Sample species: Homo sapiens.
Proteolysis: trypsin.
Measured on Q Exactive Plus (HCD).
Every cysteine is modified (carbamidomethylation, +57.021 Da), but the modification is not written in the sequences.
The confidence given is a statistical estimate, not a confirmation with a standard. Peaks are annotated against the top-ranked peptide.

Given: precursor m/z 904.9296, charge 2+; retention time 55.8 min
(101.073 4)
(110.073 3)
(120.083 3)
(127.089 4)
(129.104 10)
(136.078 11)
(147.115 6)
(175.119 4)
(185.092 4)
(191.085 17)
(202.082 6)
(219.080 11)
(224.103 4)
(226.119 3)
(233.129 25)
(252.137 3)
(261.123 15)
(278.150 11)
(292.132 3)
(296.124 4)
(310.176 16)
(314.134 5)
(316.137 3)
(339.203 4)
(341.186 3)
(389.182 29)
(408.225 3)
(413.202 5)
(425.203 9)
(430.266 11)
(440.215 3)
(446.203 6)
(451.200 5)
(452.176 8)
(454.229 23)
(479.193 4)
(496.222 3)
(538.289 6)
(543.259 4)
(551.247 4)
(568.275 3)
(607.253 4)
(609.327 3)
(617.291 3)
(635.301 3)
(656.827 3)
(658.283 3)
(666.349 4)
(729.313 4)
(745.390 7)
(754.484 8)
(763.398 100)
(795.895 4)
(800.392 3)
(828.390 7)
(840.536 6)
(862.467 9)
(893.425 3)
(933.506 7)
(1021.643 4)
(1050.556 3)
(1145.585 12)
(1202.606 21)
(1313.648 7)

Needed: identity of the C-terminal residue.
Lysine [K].

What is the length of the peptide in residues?
It contains 17 residues.

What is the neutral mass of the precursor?
Taking the proton mass 1.00728 off the m/z and then multiplying by 2 gives 1807.845 Da.

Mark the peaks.
- 136.08: imm. Y
- 147.12: y1
- 191.09: a2
- 219.08: b2
- 226.12: int. PGA
- 233.13: int. PY-CO
- 261.12: int. PY
- 292.13: int. YQ
- 310.18: y2
- 316.14: b3
- 339.20: int. PGAL
- 389.18: int. PYQ
- 425.20: y3
- 446.20: int. PYQG
- 451.20: a4
- 454.23: int. PGALD
- 479.19: b4
- 538.29: y4
- 543.26: b5-CH4SO
- 607.25: b5
- 609.33: y5
- 617.29: int. PGALDY
- 656.83: y13-H2O^2
- 658.28: int. PYQGPD
- 666.35: y6
- 745.39: y7-H2O
- 763.40: y7
- 795.90: y15^2
- 862.47: y8
- 933.51: y9
- 1145.59: y11
- 1202.61: y12
- 1313.65: y13-NH3

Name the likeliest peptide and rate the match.
M[+15.9949]APYQGPDAVPGALDYK (99%)